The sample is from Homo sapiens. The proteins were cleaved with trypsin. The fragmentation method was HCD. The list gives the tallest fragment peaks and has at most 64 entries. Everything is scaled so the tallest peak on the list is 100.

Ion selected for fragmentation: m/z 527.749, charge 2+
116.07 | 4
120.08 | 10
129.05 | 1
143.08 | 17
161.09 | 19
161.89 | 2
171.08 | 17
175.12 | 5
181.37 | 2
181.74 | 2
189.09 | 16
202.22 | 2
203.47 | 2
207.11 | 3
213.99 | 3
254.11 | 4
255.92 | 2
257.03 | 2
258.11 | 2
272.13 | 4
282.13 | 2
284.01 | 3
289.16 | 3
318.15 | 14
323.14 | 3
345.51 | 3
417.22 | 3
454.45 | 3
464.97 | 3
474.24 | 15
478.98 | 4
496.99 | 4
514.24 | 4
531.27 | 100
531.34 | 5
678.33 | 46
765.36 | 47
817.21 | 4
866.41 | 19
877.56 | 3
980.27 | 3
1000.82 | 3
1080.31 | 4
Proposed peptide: TSTSFGGQNR
Match confidence: confident
Close rivals: none found
Explained intensity: 74%
Taxon: Homo sapiens
Residues the ladder does not order: T1-S2
Peak assignments: immonium F (120.08), a2+ (161.09), b2-H2O+ (171.08), y1+ (175.12), b2+ (189.09), y2-NH3+ (272.13), y2+ (289.16), y3+ (417.22), y4+ (474.24), y5-NH3+ (514.24), y5+ (531.27), y6+ (678.33), y7+ (765.36), y8+ (866.41)